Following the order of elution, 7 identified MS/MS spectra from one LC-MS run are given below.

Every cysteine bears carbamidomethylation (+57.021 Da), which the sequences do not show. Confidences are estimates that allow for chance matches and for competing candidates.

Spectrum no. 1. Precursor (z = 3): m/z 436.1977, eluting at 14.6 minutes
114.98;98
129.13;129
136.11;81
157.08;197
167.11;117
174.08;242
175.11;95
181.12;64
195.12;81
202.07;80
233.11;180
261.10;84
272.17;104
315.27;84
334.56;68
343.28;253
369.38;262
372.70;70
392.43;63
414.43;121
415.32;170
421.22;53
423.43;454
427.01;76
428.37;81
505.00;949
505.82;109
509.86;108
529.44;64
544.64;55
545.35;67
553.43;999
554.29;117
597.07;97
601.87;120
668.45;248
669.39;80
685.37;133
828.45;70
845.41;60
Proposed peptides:
1. NSPYCPCRPR [0.99]
PTMs: only the fixed ones
Chemical formula: C53H83N19O16S2
Monoisotopic mass: 1305.5707 Da
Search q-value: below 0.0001
From protein: Uncharacterized protein (TGME49_227000, S8F125)
Organism: Toxoplasma gondii
Marked peaks:
ion	m/z
Imm-Y	136.11
y1-H2O	157.08
a2	174.08
b2	202.07
y2	272.17
y5++	343.28
y8+++	369.38
y6++	423.43
y3	428.37
y7++	505.00
y8++	553.43
y9++	597.07
y5	685.37
y6-NH3	828.45
y6	845.41

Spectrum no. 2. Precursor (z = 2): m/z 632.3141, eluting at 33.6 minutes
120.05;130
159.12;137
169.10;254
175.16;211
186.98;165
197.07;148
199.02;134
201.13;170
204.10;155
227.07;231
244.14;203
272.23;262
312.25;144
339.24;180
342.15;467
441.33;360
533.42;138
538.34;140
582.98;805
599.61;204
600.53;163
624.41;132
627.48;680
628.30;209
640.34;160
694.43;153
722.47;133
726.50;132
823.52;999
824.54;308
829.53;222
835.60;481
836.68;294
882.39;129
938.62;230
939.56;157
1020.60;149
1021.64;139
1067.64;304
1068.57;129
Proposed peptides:
1. VPEDPVPEEPR [0.99]
PTMs: none
Chemical formula: C55H86N14O20
Monoisotopic mass: 1262.6143 Da
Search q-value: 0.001
From protein: Dense granule protein GRA9 (GRA9, A0A125YVM0)
Organism: Toxoplasma gondii
Marked peaks:
ion	m/z
a2	169.10
y1	175.16
y2	272.23
b4	441.33
b5	538.34
y10++	582.98
y5	627.48
y5 iso1	628.30
y6	726.50
y7	823.52
y7 iso1	824.54
y8	938.62
y8 iso1	939.56
y9	1067.64
y9 iso1	1068.57

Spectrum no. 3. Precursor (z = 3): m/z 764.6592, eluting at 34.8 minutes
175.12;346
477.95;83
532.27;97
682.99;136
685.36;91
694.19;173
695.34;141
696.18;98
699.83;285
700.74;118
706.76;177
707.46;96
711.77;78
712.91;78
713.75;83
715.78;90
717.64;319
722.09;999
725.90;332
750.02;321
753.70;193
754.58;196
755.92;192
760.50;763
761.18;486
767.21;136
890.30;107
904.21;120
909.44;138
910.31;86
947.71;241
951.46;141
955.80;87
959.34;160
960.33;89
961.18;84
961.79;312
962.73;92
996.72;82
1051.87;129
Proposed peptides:
1. GGGEPPEETDTAEAGGAAYGAGGDR [0.90]
PTMs: none
Chemical formula: C92H138N28O41
Monoisotopic mass: 2290.9574 Da
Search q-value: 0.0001
From protein: Uncharacterized protein (TGME49_295650, A0A125YFC5)
Organism: Toxoplasma gondii
Marked peaks:
ion	m/z
y1	175.12
y6	532.27
b15++	699.83
y16-NH3++	711.77
b20++	909.44
y11	951.46
y21++	996.72

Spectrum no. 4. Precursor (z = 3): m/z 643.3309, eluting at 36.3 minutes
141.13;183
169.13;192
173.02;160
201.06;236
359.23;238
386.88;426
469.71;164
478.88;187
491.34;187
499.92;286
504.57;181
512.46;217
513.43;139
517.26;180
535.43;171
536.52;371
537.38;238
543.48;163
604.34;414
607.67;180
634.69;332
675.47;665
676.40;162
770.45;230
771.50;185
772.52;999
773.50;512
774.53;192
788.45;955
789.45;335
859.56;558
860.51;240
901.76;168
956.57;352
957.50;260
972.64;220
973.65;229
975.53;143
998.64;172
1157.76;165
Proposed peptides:
1. TRGSDSPSPALSPALSSAAR [0.90]
PTMs: none
Chemical formula: C79H134N26O30
Monoisotopic mass: 1926.9759 Da
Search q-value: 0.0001
From protein: Uncharacterized protein (TGME49_234250, S8ETW5)
Organism: Toxoplasma gondii
Marked peaks:
ion	m/z
y8++	386.88
b10-H2O++	469.71
b10++	478.88
y5	491.34
b5	517.26
b11++	535.43
b6 or y6	604.34
y7	675.47
y7 iso1	676.40
b8-H2O	770.45
y8	772.52
y8 iso1	773.50
b8	788.45
b8 iso1	789.45
y9	859.56
y9 iso1	860.51
b10	956.57
b10 iso1	957.50
y10	972.64

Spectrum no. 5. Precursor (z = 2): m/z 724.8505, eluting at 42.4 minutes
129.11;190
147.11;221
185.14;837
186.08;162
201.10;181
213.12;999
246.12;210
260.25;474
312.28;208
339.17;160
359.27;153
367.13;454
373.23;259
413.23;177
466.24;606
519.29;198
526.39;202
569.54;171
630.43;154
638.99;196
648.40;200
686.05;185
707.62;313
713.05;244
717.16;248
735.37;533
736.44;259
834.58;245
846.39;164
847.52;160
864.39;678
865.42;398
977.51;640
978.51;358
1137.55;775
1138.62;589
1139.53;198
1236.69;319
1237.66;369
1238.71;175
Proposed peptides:
1. VLVCLESEEGGEK [0.99]
PTMs: only the fixed ones
Chemical formula: C60H101N15O24S
Monoisotopic mass: 1447.6865 Da
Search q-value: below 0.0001
From protein: Uncharacterized protein (TGME49_267090, S8GGK0)
Organism: Toxoplasma gondii
Marked peaks:
ion	m/z
y1-H2O	129.11
y1	147.11
a2	185.14
b2	213.12
b3	312.28
y7-H2O++	359.27
y4-NH3	373.23
y5	519.29
y10++	569.54
y6	648.40
y7	735.37
y7 iso1	736.44
y8-H2O	846.39
y8	864.39
y8 iso1	865.42
y9	977.51
y9 iso1	978.51
y10	1137.55
y10 iso1	1138.62
y11	1236.69

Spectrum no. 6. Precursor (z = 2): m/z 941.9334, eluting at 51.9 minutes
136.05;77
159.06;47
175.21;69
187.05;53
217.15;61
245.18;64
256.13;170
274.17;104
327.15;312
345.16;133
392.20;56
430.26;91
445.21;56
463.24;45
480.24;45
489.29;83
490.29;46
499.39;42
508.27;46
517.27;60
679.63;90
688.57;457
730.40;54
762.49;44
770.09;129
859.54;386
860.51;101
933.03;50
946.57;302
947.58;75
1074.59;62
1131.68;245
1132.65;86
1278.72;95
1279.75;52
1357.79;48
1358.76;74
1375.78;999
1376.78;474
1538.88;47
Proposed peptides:
1. DASAYPFGQSPGSESVQR [0.99]
PTMs: none
Chemical formula: C80H119N23O30
Monoisotopic mass: 1881.8493 Da
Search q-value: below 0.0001
From protein: Clu domain-containing protein (TGME49_240380, S8F7I2)
Organism: Toxoplasma gondii
Marked peaks:
ion	m/z
Imm-Y	136.05
a2	159.06
y1	175.21
b2	187.05
b3-H2O	256.13
b3	274.17
b4-H2O	327.15
b4	345.16
a5	480.24
y4	489.29
b5	508.27
y13-H2O++	679.63
y13++	688.57
y7	762.49
y14++	770.09
y8	859.54
y8 iso1	860.51
precursor-H2O++	933.03
y9	946.57
y9 iso1	947.58
y10	1074.59
y11	1131.68
y11 iso1	1132.65
y12	1278.72
y12 iso1	1279.75
y13-H2O	1357.79
y13-NH3	1358.76
y13	1375.78
y13 iso1	1376.78
y14	1538.88

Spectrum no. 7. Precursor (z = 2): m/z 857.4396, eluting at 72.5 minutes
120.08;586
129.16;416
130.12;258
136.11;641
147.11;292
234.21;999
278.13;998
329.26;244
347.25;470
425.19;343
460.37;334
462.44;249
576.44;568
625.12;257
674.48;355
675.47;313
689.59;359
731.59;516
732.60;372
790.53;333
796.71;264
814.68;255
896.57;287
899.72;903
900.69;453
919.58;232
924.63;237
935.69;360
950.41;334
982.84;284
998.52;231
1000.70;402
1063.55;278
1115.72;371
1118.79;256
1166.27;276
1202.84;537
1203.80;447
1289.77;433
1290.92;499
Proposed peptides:
1. YNFSSDTPIITGSALK [0.98]
PTMs: none
Chemical formula: C77H120N18O26
Monoisotopic mass: 1712.8621 Da
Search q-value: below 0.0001
From protein: Elongation factor Tu, apicoplast (tufA, Q9TMM9)
Organism: Toxoplasma gondii
Marked peaks:
ion	m/z
Imm-F	120.08
y1-H2O	129.16
y1	147.11
b2	278.13
b3	425.19
y6	576.44
y7	689.59
y9	899.72
y9 iso1	900.69
y10	1000.70
y11	1115.72
y12	1202.84
y12 iso1	1203.80
y13	1289.77

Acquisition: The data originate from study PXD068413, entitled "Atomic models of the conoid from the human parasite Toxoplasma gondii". Material from Toxoplasma gondii was analysed. Isolated conoid preparation run on 12% Bis-Tris SDS-PAGE, lanes cut into three sections and pooled, in-gel trypsin digestion; 2 h gradient on C18 CSH nanocolumn, Orbitrap Eclipse OT-IT-HCD. Cleavage enzyme: trypsin. Data were collected on Orbitrap Eclipse. MS2 resolution: low (0.5 m/z tolerance).